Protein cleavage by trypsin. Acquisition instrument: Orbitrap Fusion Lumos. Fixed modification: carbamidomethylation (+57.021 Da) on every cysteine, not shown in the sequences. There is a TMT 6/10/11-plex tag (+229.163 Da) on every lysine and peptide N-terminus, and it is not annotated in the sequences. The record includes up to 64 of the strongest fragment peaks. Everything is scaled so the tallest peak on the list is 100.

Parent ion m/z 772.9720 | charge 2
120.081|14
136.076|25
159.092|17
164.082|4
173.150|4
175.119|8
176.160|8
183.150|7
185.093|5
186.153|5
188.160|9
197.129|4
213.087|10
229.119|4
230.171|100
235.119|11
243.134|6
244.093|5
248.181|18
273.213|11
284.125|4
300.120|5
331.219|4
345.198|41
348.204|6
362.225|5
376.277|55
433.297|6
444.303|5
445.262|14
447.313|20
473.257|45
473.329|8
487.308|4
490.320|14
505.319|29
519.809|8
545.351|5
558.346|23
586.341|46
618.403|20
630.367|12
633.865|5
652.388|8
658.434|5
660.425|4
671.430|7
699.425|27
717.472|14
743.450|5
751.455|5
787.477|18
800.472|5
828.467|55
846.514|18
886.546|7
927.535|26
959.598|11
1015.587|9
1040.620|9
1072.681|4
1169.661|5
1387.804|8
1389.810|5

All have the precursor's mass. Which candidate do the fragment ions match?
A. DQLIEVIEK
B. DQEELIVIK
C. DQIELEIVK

A, i.e. DQLIEVIEK. Matched b and y ions per candidate: 15 for A, 5 for B and 9 for C.

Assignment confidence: near certain, 99%
Peak annotations:
| m/z | ion |
|---|---|
| 229.12 | int. EV |
| 230.17 | cleaved tag |
| 243.13 | int. IE |
| 345.20 | b(1) |
| 376.28 | y(1) |
| 445.26 | a(2) |
| 473.26 | b(2) |
| 487.31 | y(2)-H2O |
| 505.32 | y(2) |
| 558.35 | a(3) |
| 586.34 | b(3) |
| 618.40 | y(3) |
| 671.43 | a(4) |
| 699.43 | b(4) |
| 717.47 | y(4) |
| 800.47 | a(5) |
| 828.47 | b(5) |
| 846.51 | y(5) |
| 927.54 | b(6) |
| 959.60 | y(6) |
| 1040.62 | b(7) |
| 1072.68 | y(7) |
| 1169.66 | b(8) |